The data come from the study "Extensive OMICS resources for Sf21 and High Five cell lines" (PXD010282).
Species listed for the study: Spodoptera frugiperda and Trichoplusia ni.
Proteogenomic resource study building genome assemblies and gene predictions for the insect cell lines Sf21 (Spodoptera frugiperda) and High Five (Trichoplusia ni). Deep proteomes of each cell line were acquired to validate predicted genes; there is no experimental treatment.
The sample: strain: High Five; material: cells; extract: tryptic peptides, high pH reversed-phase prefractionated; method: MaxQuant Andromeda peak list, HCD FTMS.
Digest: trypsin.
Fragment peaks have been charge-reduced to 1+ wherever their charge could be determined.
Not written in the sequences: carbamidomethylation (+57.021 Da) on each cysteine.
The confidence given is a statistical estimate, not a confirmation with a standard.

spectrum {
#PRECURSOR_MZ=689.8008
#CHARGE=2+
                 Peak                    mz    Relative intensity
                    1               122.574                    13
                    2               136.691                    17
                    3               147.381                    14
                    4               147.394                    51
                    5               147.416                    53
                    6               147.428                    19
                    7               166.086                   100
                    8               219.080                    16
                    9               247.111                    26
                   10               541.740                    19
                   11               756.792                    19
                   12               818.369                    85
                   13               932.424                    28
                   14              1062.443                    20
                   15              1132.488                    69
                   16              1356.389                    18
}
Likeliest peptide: VM[Oxidation]AENPSWDGEK, high
PTMs: oxidation on M2
Monoisotopic mass: 1377.5871 Da
Explained intensity: 37%
Bonds covered: 3 of 11
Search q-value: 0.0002
From protein: Pre-mRNA-processing-splicing factor 8 (LOC113502029, A0A7E5WFK0)
Protein positions: 2226-2237
Species: Trichoplusia ni
Neutral mass: 1377.587 Da
Stretches of unproven order: V1-M2, A3-E4, P6-K12
Ion assignments:
- b2, 247.111
- y7, 818.369
- y8, 932.424
- y10, 1132.488